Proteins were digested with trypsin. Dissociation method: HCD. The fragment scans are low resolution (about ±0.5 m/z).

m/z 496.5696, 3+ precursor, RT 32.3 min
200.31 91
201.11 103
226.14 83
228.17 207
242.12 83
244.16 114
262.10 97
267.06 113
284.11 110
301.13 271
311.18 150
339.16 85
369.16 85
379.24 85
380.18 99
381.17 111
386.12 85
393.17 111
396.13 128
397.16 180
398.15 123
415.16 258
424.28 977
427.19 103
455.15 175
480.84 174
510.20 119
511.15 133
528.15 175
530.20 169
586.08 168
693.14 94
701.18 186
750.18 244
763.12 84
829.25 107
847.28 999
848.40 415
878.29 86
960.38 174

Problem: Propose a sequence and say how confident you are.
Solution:
1. NGENILPGYHMDK - confident, 99%

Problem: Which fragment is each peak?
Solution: 847.28 y7, 424.28 y7²⁺, 848.40 y7+i, 301.13 b3, 415.16 b4 or y7-H2O²⁺, 750.18 y6, 528.15 b5, 480.84 y8²⁺, 960.38 y8, 530.20 y4, 511.15 b5-NH3, 510.20 b5-H2O, 393.17 y3, 262.10 y2, 693.14 y5

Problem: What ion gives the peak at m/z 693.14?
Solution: The annotation at m/z 693.14 is y5, which stands for the last 5 residues (YHMDK), charge 1+.

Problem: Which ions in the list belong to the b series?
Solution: b3 and b5.

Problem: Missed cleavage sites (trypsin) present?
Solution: It has none.